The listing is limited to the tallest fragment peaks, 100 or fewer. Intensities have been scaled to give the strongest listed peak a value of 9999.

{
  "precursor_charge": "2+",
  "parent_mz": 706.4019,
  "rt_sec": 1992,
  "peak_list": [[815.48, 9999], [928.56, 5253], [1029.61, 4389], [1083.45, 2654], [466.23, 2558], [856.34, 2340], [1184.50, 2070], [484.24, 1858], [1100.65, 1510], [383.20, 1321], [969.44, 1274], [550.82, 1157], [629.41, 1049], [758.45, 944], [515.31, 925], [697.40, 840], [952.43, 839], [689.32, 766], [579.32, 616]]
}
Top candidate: (-17.03)-QTVATLGENIKVR
Probability: 0.99
Modified residues: cyclisation to pyroglutamate on the N-terminus
Elemental formula: C61H106N18O20
Calculated mass: 1410.7831 Da
Explained intensity: 77%
Bond coverage: 6 of 12
Measured neutral mass: 1410.789 Da
Residues whose order the peaks leave open: Q1-V3, N9-R13
Fragment matches: 629.41 = y5, 758.45 = y6, 815.48 = y7, 928.56 = y8, 1029.61 = y9, 515.31 = y9(2+), 1100.65 = y10, 550.82 = y10(2+), 383.20 = b4, 484.24 = b5, 466.23 = b5-18, 579.32 = b6-18, 697.40 = precursor-18(2+)

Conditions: Sample origin: Arabidopsis thaliana. The digestion used trypsin. For these measurements the instrument was Q Exactive.